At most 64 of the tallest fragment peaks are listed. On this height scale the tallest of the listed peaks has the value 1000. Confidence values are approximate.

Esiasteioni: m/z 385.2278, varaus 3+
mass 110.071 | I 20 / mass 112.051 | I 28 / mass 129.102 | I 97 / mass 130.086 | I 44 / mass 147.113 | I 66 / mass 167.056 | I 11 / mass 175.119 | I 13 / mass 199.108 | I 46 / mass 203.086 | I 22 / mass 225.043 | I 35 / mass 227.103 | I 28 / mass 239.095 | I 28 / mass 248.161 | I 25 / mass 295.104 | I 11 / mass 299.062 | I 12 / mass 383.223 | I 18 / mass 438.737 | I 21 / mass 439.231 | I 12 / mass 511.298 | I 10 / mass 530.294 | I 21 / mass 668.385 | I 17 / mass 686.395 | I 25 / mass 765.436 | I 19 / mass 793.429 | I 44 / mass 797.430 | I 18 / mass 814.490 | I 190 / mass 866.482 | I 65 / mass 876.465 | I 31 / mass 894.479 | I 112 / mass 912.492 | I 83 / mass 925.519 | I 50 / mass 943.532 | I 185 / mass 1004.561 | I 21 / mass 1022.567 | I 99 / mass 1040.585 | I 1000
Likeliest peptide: IPEKRPNATK - almost certain, 99%
PTMs: none
Formula: C50H88N16O15
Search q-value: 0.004
Residues whose order the peaks leave open: P6-A8
Fragment assignments: y1-H2O 129.102, y1-NH3 130.086, y1 147.113, internal PE-CO 199.108, internal PE 227.103, y2 248.161, internal PEKR 511.298, y5 530.294, y6-H2O 668.385, y6 686.395, y7 814.490, y8-H2O 925.519, y8 943.532, y9-H2O 1022.567, y9 1040.585

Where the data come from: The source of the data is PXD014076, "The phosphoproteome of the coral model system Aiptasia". The biological material was derived from Exaiptasia diaphana. The sample: material: whole anemones; extract: TiO2 phosphopeptide enrichment after high pH fractionation. Digestion of the proteins employed trypsin. Fragment m/z values are singly charged equivalents where a charge could be assigned, and as recorded otherwise.